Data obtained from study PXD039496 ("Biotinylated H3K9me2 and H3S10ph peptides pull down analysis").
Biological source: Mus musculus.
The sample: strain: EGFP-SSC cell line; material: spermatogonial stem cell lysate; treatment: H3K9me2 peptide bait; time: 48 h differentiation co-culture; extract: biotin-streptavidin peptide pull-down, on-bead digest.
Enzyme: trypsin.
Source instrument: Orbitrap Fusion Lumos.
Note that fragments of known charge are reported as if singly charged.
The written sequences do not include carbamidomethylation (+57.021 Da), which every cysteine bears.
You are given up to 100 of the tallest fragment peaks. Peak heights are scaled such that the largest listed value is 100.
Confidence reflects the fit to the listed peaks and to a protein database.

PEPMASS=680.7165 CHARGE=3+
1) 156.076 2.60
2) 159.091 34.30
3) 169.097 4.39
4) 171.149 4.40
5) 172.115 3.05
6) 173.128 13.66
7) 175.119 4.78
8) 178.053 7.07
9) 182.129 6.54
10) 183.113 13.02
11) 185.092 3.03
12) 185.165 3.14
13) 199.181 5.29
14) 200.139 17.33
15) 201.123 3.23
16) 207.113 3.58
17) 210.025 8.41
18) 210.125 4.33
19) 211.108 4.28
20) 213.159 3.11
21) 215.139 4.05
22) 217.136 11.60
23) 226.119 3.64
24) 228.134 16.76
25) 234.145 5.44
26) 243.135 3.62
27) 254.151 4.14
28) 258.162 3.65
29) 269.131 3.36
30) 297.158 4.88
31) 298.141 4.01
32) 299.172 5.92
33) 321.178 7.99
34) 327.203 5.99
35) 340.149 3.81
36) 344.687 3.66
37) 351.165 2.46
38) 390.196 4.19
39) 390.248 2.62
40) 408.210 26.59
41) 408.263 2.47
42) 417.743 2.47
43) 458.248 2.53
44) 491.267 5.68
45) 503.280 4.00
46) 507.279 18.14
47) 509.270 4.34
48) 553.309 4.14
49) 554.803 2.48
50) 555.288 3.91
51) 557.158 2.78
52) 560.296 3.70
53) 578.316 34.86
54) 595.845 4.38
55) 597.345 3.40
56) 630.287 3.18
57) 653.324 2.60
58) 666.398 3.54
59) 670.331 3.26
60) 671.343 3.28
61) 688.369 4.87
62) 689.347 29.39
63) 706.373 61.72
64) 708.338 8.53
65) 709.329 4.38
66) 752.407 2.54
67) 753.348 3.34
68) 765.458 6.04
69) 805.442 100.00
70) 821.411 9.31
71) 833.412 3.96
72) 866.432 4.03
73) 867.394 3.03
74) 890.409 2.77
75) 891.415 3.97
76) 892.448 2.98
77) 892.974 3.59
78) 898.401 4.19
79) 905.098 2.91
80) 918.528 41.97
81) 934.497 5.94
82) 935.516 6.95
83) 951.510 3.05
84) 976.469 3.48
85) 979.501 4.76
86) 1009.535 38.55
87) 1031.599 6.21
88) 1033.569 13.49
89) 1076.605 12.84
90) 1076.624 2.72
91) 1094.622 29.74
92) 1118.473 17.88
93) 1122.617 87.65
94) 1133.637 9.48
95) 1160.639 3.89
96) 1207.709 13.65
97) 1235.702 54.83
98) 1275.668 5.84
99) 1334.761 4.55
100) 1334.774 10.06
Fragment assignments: {"y2+": 234.15, "y3+": 321.18, "y4+": 408.21, "y5+": 507.28, "y6+": 578.32, "y7+": 706.37, "y8+": 805.44, "y9+": 918.53, "y10+": 1031.60, "y11+": 1160.64, "y12+": 1275.67, "b7+": 666.40, "b8+": 765.46, "b10+": 1009.54, "b11+": 1122.62, "b12+": 1235.70, "b13+": 1334.77, "y4-H2O+": 390.20, "y7-H2O+": 688.37, "y7-NH3+": 689.35, "y7-H2O++": 344.69, "b4-NH3+": 408.26, "a11+": 1094.62, "a12+": 1207.71, "int. PA": 169.10, "int. PS": 185.09, "int. IV-CO": 185.17, "int. VQ-CO": 200.14, "int. IV": 213.16, "int. EL-CO": 215.14, "int. PAG": 226.12, "int. VQ": 228.13, "int. EL": 243.14, "int. VQA": 299.17, "int. PAGPSV": 509.27}
Sequence: KKPAGPSVS(fo)ELIVQAVSSSK
Confidence in the match: 90%
Error: +0.7 ppm
Matched intensity: 65%
Cleavages seen: 12 of 19
Source protein: Histone H1.1 (H1-1, P43275)
Protein's organism: Mus musculus
Residues whose order the peaks leave open: K1-S7, S19-K20